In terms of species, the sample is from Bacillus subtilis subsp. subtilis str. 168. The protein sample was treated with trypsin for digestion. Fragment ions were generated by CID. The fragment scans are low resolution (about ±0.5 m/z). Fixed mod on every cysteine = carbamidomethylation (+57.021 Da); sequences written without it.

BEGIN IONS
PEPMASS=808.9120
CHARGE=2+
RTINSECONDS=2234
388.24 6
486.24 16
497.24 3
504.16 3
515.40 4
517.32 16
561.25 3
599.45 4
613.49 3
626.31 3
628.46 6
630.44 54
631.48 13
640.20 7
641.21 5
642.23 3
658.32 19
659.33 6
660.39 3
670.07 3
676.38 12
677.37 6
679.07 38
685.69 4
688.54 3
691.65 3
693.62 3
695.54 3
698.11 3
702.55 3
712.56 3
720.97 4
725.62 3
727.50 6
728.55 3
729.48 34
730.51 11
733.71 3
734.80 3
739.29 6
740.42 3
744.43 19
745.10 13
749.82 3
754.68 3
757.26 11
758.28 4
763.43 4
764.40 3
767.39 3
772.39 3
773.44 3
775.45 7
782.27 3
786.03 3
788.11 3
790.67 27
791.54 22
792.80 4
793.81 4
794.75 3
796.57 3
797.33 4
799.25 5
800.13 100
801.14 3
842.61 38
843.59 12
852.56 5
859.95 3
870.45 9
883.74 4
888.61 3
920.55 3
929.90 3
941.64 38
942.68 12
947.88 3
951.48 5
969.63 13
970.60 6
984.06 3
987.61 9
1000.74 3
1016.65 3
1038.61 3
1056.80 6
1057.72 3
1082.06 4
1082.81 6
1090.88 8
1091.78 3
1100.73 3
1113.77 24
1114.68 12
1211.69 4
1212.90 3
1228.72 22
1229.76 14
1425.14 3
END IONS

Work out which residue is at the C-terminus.
Arginine, symbol R.

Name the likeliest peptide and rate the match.
EMKDGDVLVLENVR
Match probability: 99%

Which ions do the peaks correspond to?
* 517.32 = y4
* 630.44 = y5 +L
* 729.48 = y6 +V
* 842.61 = y7 +L
* 941.64 = y8 +V
* 1113.77 = y10 +GD
* 1228.72 = y11 +D
* 679.07 = y12++ +K
* 744.43 = y13++ +M
* 561.25 = b5
* 676.38 = b6 +D
* 775.45 = b7 +V
* 888.61 = b8 +L
* 987.61 = b9 +V
* 1100.73 = b10 +L
* 613.49 = y5-NH3
* 486.24 = b4-H2O
* 658.32 = b6-H2O
* 870.45 = b8-H2O
* 969.63 = b9-H2O
* 800.13 = parent-H2O++
* 631.48 = y5 M+1
* 677.37 = b6 M+1
* 730.51 = y6 M+1
* 843.59 = y7 M+1
* 942.68 = y8 M+1
* 1114.68 = y10 M+1

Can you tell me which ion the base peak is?
m/z: 800.13 | Ion: parent-H2O++ | Description: the whole peptide after loss of water

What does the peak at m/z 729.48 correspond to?
m/z 729.48 is identified as y6, representing the last 6 residues (VLENVR), charge 1+.